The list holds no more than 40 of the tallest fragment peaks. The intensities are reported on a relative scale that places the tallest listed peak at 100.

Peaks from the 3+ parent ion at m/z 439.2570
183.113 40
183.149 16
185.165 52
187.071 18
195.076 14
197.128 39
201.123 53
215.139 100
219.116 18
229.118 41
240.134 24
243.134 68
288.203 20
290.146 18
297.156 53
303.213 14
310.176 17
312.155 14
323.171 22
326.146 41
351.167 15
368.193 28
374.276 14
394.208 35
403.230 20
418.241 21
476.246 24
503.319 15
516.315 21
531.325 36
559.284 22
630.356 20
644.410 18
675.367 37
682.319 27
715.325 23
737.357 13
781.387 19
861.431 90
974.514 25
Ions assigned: 303.213 -> y2, 418.241 -> y3, 531.325 -> y4, 644.410 -> y5
Best match: KDVEVTLIDRK
Posterior probability: 0.90
Alternative assignments: none in contention
PTMs: none
Chemical formula: C57H102N16O19
Calculated monoisotopic mass: 1314.7507 Da
Share of listed intensity explained: 7%
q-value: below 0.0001
Protein's organism: Chlorobaculum tepidum
Precursor neutral mass: 1314.749 Da
Order taken from the database: K1-T6, R10-K11
Probably co-isolated: LEVLGEGDEKVK, 3+, precursor 439.24. Ions: 243.134 -> b2, 374.276 -> y3, 503.319 -> y4, 675.367 -> y6, 861.431 -> y8, 974.514 -> y9

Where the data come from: This one is from Chlorobaculum tepidum TLS. Sample details: material: whole cell lysate; time: 20 hours post incubation. Digestion of the proteins employed trypsin. Fragmentation = HCD.